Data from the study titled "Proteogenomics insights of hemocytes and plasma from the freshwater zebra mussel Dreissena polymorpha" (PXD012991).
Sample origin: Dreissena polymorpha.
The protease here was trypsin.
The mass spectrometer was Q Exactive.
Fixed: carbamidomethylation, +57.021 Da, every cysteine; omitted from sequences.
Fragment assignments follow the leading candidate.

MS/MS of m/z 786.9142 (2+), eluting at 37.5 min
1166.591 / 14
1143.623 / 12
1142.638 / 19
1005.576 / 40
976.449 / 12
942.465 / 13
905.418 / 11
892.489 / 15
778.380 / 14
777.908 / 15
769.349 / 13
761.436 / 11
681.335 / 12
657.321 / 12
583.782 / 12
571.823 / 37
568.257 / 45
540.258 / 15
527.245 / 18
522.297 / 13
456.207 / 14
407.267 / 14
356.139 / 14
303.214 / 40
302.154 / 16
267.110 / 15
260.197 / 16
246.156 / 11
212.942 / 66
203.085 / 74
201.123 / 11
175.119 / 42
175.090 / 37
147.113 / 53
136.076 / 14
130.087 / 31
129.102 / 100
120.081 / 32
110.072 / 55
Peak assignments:
110.07 imm. H
120.08 imm. F
129.10 y1-H2O+
130.09 y1-NH3+
147.11 y1+
175.09 a2+
203.09 b2+
260.20 y2+
267.11 internal EH
302.15 b3+
407.27 y3+
522.30 y4+
540.26 a5+
568.26 b5+
571.82 y9++
583.78 b10++
657.32 b11++
681.34 b6+
777.91 precursor-H2O++
892.49 y7+
1005.58 y8+
1142.64 y9+
Putative peptide: MAVEHIQNKDFLK
Confidence: 99%
Modifications: none; Chemical formula: C70H113N19O20S; Monoisotopic mass: 1571.8130 Da; Matched intensity: 67%; Backbone bonds with an ion: 9 of 12; Neutral mass: 1571.814 Da; Residues whose order the peaks leave open: M1-A2, Q7-K9